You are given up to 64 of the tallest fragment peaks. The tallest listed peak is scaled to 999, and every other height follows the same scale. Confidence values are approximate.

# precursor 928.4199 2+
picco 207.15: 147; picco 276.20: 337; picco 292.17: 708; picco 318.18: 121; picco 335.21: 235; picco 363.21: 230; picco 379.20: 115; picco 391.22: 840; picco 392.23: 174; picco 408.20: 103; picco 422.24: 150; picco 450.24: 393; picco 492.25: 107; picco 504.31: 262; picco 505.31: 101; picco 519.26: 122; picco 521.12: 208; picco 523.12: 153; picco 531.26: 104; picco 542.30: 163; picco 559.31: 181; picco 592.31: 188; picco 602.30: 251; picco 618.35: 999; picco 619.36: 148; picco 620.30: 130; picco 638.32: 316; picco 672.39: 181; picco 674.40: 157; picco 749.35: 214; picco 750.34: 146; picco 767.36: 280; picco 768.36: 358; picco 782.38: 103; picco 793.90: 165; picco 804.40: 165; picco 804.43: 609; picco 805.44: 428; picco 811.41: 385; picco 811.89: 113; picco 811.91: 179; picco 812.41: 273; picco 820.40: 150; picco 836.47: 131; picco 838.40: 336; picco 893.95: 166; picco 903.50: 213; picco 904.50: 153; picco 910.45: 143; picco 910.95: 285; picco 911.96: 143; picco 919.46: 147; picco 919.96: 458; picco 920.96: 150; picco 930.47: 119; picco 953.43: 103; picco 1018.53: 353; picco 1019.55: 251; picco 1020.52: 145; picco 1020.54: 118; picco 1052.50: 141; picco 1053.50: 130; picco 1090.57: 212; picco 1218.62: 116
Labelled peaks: y2+ +EK (276.20) | y3+ +D (391.22) | y4+ +I (504.31) | y5+ +N (618.35) | y6+ +W (804.43) | y7+ +V (903.50) | y8+ +D (1018.53) | y10+ +EA (1218.62) | y15++ (811.41) | b3+ +AYG (292.17) | b4+ +A (363.21) | b5+ +S (450.24) | b7+ +ST (638.32) | b8+ +E (767.36) | b9+ +A (838.40) | b10+ +D (953.43) | b11+ +V (1052.50) | b6-H2O+ (519.26) | b8-H2O+ (749.35) | b9-H2O+ (820.40) | a2+ (207.15) | a4+ (335.21) | a5+ (422.24) | p-H2O++ (919.46) | y3+ iso1 (392.23) | y4+ iso1 (505.31) | y5+ iso1 (619.36) | y7+ iso1 (904.50) | y8+ iso1 (1019.55)
Possible peptides:
1. AYGASSTEADVWNIDEK | 99%
Calculated mass: 1854.8272 Da
Mass error: -1.0 ppm
Intensity explained: 58%
Bond coverage: 13 of 16
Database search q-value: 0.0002
Source protein: Altered inheritance of mitochondria protein 6 (AIM6, Q07716)
Cleavage: one end was not made by the enzyme
Order taken from the database: A1-Y2, S6-T7, E16-K17

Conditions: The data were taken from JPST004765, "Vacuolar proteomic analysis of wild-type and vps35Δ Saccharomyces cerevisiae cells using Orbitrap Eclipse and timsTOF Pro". The sample was sourced from Saccharomyces cerevisiae. Enzyme used for proteolysis: trypsin. Expect fragment mass errors of up to 0.5 m/z.